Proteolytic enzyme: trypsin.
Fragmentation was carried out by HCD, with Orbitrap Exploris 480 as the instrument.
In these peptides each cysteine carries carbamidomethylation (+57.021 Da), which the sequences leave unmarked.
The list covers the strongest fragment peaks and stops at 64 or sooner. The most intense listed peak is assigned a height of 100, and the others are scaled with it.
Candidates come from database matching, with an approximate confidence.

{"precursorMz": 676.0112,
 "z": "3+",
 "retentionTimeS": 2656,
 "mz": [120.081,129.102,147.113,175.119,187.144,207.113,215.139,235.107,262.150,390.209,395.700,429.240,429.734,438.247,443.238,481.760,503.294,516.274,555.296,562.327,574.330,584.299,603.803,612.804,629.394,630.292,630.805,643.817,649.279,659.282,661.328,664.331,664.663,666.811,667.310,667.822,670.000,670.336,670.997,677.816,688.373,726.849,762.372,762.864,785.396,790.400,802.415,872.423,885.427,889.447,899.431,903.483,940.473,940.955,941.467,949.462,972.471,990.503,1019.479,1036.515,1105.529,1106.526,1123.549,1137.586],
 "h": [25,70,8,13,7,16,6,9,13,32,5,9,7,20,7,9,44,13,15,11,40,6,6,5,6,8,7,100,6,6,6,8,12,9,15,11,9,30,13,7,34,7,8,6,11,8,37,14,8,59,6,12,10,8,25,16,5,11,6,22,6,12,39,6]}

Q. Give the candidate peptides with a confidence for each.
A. KTESKDTISFSNNAIQSR
P(correct): 99%

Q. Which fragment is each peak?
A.
imm(F) 120.081
y1 175.119
TI-28 internal 187.144
SF-28 internal 207.113
TI internal 215.139
SF internal 235.107
y2 262.150
y3 390.209
b7^2+ 395.700
b8-18^2+ 443.238
y4 503.294
b11-18^2+ 603.803
b11^2+ 612.804
p-18^3+ 670.000
p-17^3+ 670.336
y6 688.373
b13^2+ 726.849
b14^2+ 762.372
y7-17 785.396
b7 790.400
y7 802.415
y8-17 872.423
y8 889.447
b8 903.483
y17-18^2+ 940.473
y17-17^2+ 940.955
y17^2+ 949.462
b9 990.503
y9-17 1019.479
y9 1036.515
y10-18 1105.529
y10-17 1106.526
y10 1123.549
b10 1137.586

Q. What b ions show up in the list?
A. b7, b8, b9, b10, b11, b13 and b14.

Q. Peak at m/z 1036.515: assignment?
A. m/z 1036.515: y9, the last 9 residues (FSNNAIQSR), charge 1+.

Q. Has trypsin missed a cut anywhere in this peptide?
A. Yes: after K1 and K5 (2 in all).